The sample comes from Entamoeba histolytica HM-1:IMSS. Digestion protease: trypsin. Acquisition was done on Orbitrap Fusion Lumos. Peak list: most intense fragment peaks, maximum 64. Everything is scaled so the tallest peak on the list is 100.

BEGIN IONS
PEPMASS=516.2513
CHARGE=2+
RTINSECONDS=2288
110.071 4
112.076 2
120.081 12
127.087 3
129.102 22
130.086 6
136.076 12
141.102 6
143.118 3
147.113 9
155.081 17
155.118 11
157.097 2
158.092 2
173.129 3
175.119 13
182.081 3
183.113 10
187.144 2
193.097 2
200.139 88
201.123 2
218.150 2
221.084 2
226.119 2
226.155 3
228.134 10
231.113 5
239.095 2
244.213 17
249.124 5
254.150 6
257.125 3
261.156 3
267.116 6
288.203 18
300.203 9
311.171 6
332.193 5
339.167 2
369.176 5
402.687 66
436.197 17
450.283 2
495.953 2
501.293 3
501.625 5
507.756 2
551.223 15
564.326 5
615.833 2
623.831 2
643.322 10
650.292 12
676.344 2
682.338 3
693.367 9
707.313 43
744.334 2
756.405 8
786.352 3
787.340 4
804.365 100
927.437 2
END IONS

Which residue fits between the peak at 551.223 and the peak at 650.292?
gap=99.069; residue=valine (V); residue mass=99.068

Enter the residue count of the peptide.
9 residues long.

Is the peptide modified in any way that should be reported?
Yes. To report: carbamidomethylation on C8.

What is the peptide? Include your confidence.
NIPGVDTC[+57.0215]R
Match confidence: 99%

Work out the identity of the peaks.
- y1+, 175.119
- y3+, 436.197
- y4+, 551.223
- y5+, 650.292
- y6+, 707.313
- y7+, 804.365
- y7++, 402.687
- b2+, 228.134
- y1-NH3+, 158.092
- y7-H2O+, 786.352
- y7-NH3+, 787.340
- a2+, 200.139
- internal-PG-CO, 127.087
- internal-GV-CO, 129.102
- internal-PG, 155.081
- internal-GV, 157.097
- internal-PGV, 254.150
- internal-PGVD, 369.176

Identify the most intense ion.
The peak at m/z 804.365 is the ion y7+, which here means the last 7 residues (PGVDTCR), charge 1+.

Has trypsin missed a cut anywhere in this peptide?
None were missed.